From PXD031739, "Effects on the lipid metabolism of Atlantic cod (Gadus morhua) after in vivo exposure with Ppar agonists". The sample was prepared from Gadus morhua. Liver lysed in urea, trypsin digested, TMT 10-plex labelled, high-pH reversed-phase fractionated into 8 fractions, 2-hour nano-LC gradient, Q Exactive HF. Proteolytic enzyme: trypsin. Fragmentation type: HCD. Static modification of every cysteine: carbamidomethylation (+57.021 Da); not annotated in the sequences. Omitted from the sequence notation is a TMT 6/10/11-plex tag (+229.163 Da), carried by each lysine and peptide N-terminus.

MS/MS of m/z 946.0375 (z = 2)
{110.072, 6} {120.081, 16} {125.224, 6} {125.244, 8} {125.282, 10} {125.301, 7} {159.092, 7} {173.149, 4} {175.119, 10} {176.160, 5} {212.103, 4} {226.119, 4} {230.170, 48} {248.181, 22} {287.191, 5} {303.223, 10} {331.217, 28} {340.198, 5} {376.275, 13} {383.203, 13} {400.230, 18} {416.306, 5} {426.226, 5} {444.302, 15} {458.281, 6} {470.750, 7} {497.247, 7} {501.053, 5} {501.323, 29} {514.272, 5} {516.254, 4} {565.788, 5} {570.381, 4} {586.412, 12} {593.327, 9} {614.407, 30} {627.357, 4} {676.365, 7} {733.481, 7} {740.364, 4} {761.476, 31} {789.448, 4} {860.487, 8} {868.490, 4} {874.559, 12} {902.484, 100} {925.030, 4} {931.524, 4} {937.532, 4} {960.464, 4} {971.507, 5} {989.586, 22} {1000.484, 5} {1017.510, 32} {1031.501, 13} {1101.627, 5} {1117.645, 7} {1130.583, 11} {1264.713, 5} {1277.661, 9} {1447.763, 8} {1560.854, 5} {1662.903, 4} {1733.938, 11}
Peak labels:
- 175.119: y1
- 400.230: y4
- 514.272: y5
- 627.357: y6
- 902.484: y9
- 1017.510: y10
- 1277.661: y12
- 1447.763: y14
- 1560.854: y15
- 331.217: b1
- 444.302: b2
- 501.323: b3
- 614.407: b4
- 761.476: b5
- 874.559: b6
- 989.586: b7
- 1117.645: b9
- 1264.713: b10
- 383.203: y4-NH3
- 497.247: y5-NH3
- 1000.484: y10-NH3
- 303.223: a1
- 416.306: a2
- 586.412: a4
- 733.481: a5
- 212.103: NP internal
- 226.119: PAG internal
- 120.081: imm. F
- 230.170: cleaved tag
Sequence: TLGLFIN[+0.9840]GAFLNPAGR, probability 0.99
Theoretical neutral mass: 1890.0566 Da
Backbone bonds with an ion: 12 of 15
Protein match: Aldehyde dehydrogenase 16 family, member A1 (aldh16a1, A0A8C4Z188)
Protein positions: 49-64
Measured neutral mass: 1890.060 Da
Residues the ladder does not order: G8-A9, P13-G15